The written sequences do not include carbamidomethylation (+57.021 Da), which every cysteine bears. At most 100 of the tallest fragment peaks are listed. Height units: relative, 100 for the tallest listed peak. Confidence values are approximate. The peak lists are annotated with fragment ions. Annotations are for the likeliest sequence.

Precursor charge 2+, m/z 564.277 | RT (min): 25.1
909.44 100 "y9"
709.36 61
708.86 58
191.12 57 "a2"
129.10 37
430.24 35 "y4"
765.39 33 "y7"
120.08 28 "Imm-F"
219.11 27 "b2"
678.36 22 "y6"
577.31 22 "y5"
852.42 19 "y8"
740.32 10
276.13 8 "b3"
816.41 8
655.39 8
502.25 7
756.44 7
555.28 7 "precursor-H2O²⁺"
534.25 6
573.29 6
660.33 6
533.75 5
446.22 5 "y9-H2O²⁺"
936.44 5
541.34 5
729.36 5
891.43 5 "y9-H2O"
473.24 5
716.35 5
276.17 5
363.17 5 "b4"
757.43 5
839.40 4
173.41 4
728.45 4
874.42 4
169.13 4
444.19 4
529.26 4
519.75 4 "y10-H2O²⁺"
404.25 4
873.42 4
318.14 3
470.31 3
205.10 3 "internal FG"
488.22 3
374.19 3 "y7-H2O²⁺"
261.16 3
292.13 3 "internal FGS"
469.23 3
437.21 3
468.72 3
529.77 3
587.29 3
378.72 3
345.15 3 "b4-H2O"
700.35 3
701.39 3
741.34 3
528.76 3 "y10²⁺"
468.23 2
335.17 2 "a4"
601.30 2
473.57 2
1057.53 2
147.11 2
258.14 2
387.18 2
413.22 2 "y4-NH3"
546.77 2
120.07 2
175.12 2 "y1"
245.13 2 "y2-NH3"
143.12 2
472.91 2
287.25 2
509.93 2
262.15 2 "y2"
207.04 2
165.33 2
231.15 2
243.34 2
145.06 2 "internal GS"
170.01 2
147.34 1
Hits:
#1 AFGSSTFPASR 99%
Theoretical neutral mass: 1126.5407 Da
Share of listed intensity explained: 52%
Bond coverage: 9 of 10
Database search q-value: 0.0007
Protein match: General stress protein 69 (yhdN2, A0A0D8FV13)
Protein positions: 154-164
Protein's organism: Ferrimicrobium acidiphilum
Precursor neutral mass: 1126.539 Da
Probably mixed in: FKPFDQIDKAPEEK [z=3] - y1 = 147.11, b2 = 276.17, y4 = 502.25, y5 = 573.29, y6 = 701.39, y7 = 816.41

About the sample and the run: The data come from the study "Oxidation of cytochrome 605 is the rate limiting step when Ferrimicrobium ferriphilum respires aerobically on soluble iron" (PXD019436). The analysed material came from Ferrimicrobium acidiphilum DSM 19497. Sample conditions: strain: DSM 19497; material: cells. The sample was digested using trypsin. Fragment spectra were generated by HCD and measured on Orbitrap Fusion.